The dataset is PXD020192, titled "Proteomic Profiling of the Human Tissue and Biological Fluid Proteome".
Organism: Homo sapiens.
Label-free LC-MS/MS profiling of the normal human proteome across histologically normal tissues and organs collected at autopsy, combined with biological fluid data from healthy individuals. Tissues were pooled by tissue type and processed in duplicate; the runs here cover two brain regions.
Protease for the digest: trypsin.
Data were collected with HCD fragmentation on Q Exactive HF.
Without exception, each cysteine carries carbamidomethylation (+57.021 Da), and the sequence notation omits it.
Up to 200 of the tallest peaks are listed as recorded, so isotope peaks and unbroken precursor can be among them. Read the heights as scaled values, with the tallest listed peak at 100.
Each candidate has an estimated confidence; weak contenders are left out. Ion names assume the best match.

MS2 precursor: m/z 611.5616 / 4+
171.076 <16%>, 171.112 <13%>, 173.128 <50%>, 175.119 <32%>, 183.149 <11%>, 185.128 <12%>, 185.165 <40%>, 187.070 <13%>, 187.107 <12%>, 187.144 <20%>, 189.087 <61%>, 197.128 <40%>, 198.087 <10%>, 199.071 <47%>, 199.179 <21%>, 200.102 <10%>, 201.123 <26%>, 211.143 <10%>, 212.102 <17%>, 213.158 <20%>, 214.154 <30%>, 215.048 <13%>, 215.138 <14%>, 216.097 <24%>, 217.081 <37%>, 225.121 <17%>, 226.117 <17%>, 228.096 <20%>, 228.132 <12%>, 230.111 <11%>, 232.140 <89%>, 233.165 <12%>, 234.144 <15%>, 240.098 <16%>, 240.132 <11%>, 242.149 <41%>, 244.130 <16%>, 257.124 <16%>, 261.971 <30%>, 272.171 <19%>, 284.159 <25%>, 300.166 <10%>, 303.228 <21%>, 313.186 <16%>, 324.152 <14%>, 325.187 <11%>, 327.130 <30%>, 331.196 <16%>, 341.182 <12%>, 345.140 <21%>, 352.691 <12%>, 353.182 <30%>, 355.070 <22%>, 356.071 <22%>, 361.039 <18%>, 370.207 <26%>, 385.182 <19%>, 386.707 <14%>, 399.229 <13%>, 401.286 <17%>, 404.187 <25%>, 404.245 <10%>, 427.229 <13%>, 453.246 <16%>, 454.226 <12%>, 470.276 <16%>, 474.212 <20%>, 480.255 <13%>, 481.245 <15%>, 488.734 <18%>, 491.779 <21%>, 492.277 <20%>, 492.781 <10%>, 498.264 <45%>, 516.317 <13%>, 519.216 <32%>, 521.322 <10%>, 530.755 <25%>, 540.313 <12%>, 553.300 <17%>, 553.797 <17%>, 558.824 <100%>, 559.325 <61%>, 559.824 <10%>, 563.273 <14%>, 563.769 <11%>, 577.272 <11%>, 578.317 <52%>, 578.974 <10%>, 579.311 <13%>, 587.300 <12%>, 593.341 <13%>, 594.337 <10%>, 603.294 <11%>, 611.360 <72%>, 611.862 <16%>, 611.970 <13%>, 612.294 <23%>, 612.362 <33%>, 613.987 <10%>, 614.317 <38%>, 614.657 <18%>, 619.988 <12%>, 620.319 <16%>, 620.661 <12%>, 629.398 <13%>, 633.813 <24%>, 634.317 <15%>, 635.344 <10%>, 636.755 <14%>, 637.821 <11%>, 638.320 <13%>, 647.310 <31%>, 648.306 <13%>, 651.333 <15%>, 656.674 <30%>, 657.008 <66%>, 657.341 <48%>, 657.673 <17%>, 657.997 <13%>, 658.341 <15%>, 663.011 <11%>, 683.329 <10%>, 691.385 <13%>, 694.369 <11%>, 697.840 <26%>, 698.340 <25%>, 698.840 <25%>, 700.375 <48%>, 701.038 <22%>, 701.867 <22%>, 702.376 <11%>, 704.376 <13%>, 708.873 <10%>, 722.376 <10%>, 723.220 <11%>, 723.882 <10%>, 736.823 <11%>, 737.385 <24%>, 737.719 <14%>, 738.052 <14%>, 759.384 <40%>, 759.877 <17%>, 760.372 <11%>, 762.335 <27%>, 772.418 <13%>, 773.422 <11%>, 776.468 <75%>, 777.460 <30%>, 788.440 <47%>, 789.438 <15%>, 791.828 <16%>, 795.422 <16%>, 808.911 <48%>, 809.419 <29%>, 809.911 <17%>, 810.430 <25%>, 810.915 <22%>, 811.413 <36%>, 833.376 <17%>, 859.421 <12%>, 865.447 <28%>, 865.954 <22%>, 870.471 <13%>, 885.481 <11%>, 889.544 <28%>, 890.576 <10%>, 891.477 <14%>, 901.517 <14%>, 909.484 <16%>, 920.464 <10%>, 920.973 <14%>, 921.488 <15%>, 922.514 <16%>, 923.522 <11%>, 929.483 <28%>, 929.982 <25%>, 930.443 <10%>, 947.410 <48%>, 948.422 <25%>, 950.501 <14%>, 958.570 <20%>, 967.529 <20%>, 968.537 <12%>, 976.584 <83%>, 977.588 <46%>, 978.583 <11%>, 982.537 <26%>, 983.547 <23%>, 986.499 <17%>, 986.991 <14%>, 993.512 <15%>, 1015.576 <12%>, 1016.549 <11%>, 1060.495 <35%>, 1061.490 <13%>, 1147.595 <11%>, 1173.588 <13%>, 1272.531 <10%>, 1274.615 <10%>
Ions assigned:
ion	m/z
y1 +R	175.12
y2 +G	232.14
y4 +GD	404.19
y5 +D	519.22
y6 +K	647.31
y7 +D	762.34
y8 +A	833.38
y9 +N	947.41
y9^2	474.21
y10 +I	1060.50
y10^2	530.76
y11 +I	1173.59
y11^2	587.30
y12 +T	1274.62
y12^2	637.82
y13^2 +K	701.87
y14^2 +D	759.38
y15^2 +V	808.91
y16^2 +I	865.45
y17^2 +Q	929.48
y17^3	619.99
y18^2 +Q	993.51
y19^3 +L	700.38
b2 +DT	217.08
b3 +Q	345.14
y17-17^2	920.97
b2-18	199.07
b3-18	327.13
a2	189.09
internal QLQ	370.21
internal QLQQ	498.26
y17^3 13C	620.32
y12^2 13C	638.32
y15^2 13C	809.42
y16^2 13C	865.95
y17^2 13C	929.98
y9 13C	948.42
y10 13C	1061.49
Sequences that fit: {"DTQLQQIVDKTIINADKDGDGR": "90%"}
Molecular formula: C101H171N31O39; Calculated mass: 2442.2350 Da; Precursor mass error: -7.3 ppm; Intensity explained: 26%; Bonds covered: 19 of 21; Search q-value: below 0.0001; Protein: Calcineurin subunit B type 1 (PPP3R1, P63098); Position in protein: 126-147; Neutral mass: 2442.217 Da; Residues the ladder does not order: D1-T2, G19-D20